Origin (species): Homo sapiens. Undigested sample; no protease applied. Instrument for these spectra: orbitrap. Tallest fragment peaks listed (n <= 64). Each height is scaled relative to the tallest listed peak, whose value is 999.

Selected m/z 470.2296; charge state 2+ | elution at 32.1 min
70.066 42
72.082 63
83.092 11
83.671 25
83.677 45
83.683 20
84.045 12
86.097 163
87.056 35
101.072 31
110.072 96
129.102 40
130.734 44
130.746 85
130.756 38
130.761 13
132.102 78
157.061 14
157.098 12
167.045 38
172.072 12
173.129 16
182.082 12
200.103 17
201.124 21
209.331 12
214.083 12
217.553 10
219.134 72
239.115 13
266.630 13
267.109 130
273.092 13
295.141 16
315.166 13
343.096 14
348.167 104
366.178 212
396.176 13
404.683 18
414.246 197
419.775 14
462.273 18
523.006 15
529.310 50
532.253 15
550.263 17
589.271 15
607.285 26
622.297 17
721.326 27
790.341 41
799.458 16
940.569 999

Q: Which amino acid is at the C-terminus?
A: Leucine or isoleucine, i.e. L/I.

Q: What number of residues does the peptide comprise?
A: It has 9 residues.

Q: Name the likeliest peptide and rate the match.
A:
1. HEVPSGNSL: 99%

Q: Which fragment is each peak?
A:
- 132.102: y1
- 219.134: y2
- 267.109: b2
- 366.178: b3
- 550.263: b5
- 607.285: b6
- 721.326: b7
- 404.683: b8(2+)
- 201.124: y2-H2O
- 315.166: y3-H2O
- 348.167: b3-H2O
- 532.253: b5-H2O
- 266.630: b5-H2O(2+)
- 589.271: b6-H2O
- 295.141: b6-H2O(2+)
- 790.341: b8-H2O
- 239.115: a2
- 70.066: immonium P
- 72.082: immonium V
- 84.045: immonium E-H2O
- 86.097: immonium L/I
- 87.056: immonium N
- 110.072: immonium H

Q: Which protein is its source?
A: SH3 domain-containing kinase-binding protein 1 (SH3KBP1, Q96B97), residues 75 to 83.

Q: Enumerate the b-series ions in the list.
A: b2, b3, b5, b6, b7 and b8.

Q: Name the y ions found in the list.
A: y1 and y2.

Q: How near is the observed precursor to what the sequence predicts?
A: Theory gives m/z 470.2302; the error is then -1.2 ppm.